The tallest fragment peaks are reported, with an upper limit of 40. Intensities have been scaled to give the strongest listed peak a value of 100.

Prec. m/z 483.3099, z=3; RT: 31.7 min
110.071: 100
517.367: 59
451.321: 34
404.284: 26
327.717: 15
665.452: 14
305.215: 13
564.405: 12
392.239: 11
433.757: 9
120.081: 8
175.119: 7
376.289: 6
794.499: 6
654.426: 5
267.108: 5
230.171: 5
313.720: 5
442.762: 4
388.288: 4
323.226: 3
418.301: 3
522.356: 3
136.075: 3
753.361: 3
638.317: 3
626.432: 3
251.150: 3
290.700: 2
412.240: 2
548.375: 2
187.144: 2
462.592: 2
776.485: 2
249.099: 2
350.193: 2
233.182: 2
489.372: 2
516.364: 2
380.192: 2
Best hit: (tmtpro)-VLHETIK(tmtpro)
Probability correct: 99%
Competing matches: none
Molecular formula: C54[13C]14H116N12[15N]4O17 | Bonds covered: 6 of 6 | From protein: DNA endonuclease RBBP8 (RBBP8, Q99708) | Protein positions: 72-78 | Species: Homo sapiens | Residues whose order the peaks leave open: none
Peak labels:
H immonium 110.071
int HE-18 249.099
int LH 251.150
int HE 267.108
cleaved tag 305.215
b3^2+ 327.717
a1 376.289
int LHE 380.192
b4^2+ 392.239
b1 404.284
b5-18^2+ 433.757
b5^2+ 442.762
y1 451.321
a2 489.372
b2 517.367
y2 564.405
a3 626.432
b3 654.426
y3 665.452
y4-18 776.485
y4 794.499

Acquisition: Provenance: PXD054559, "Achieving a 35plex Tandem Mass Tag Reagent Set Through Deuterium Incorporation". Organism: Homo sapiens. Conditions of this sample: material: cells. The digest was prepared with trypsin. Fragmentation | HCD.